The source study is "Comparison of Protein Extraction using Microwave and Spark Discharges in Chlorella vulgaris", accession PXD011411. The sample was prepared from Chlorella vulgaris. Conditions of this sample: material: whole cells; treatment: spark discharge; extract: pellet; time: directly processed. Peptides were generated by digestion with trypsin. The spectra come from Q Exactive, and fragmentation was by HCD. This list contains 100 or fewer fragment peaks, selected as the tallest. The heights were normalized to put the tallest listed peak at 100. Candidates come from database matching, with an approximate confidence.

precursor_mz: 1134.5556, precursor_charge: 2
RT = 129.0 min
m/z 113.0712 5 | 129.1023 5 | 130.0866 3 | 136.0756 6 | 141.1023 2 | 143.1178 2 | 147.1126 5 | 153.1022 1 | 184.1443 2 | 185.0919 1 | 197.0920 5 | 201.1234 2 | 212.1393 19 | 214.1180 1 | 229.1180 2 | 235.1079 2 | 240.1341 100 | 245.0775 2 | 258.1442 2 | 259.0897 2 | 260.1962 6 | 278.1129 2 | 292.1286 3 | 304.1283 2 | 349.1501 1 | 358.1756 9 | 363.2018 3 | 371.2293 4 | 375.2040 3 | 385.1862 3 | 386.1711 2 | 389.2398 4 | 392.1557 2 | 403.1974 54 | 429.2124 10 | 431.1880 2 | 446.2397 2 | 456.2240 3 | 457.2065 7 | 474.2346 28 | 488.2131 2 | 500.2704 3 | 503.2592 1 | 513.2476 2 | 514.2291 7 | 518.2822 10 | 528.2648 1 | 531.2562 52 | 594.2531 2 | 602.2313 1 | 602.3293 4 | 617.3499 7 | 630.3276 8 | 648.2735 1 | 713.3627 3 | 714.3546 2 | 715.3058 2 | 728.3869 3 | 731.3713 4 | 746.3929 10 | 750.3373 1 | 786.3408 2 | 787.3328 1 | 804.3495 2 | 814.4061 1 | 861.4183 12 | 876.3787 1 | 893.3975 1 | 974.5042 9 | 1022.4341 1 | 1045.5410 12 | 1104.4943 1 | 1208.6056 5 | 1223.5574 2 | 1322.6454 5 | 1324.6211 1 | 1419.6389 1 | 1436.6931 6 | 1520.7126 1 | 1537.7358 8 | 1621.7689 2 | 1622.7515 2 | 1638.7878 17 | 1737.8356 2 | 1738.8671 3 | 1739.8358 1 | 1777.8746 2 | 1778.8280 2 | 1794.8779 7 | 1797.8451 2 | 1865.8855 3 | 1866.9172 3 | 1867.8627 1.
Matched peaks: 129.1023 y1-H2O, 130.0866 y1-NH3, 136.0756 immonium Y, 147.1126 y1, 201.1234 internal-VT, 212.1393 a2, 229.1180 internal-LD, 235.1079 internal-YA, 240.1341 b2, 245.0775 internal-DE, 258.1442 internal-GVT, 260.1962 y2, 278.1129 internal-NY, 292.1286 internal-YAG, 349.1501 internal-NYA, 371.2293 y3-H2O, 375.2040 a3, 385.1862 b3-H2O, 386.1711 b3-NH3, 389.2398 y3, 392.1557 internal-NNY, 403.1974 b3, 431.1880 internal-TTNN, 446.2397 a4, 456.2240 b4-H2O, 457.2065 b4-NH3, 474.2346 b4, 500.2704 y4-H2O, 503.2592 a5, 513.2476 b5-H2O, 514.2291 b5-NH3, 518.2822 y4, 531.2562 b5, 602.3293 a6, 617.3499 y5, 630.3276 b6, 713.3627 b7-H2O, 728.3869 y6-H2O, 731.3713 b7, 746.3929 y6, 814.4061 b8-H2O, 861.4183 y7, 974.5042 y8, 1045.5410 y9, 1208.6056 y10, 1322.6454 y11, 1436.6931 y12, 1520.7126 y13-NH3, 1537.7358 y13, 1621.7689 y14-NH3, 1638.7878 y14, 1794.8779 y16
Sequences that fit:
#1 [Delta:H(2)C(2)]-VNYAGVTTNNYALDEVEELK, 65%
Precursor neutral mass: 2267.097 Da